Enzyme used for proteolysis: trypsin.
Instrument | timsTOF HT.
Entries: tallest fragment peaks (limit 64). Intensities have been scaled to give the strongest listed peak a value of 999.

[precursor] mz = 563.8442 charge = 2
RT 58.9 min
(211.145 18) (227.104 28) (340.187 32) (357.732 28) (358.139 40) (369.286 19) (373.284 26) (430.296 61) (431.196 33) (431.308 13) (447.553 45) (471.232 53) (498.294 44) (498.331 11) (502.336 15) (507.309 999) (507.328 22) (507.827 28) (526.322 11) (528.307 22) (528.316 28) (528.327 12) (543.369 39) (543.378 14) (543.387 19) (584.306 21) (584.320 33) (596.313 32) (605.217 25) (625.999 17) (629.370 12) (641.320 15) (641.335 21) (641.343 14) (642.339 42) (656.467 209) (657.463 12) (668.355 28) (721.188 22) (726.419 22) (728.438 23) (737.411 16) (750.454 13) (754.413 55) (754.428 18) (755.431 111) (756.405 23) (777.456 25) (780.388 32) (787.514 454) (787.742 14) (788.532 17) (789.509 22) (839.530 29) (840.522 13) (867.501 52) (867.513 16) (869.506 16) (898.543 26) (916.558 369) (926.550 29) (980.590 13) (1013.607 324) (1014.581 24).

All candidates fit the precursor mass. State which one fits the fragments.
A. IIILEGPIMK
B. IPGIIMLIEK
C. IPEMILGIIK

Answer: C
Matched b and y ion counts: 3 for A, 5 for B and 15 for C.

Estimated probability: 0.99
Annotation: b2 211.145; internal PE 227.104; b3 340.187; y3 373.284; y4 430.296; b4 471.232; y9-H2O++ 498.294; y9++ 507.309; y5 543.387; b5 584.306; internal PEMILG 641.335; y6 656.467; a7 726.419; b7 754.413; y7 787.514; b8 867.501; y8-H2O 898.543; y8 916.558; b9 980.590; y9 1013.607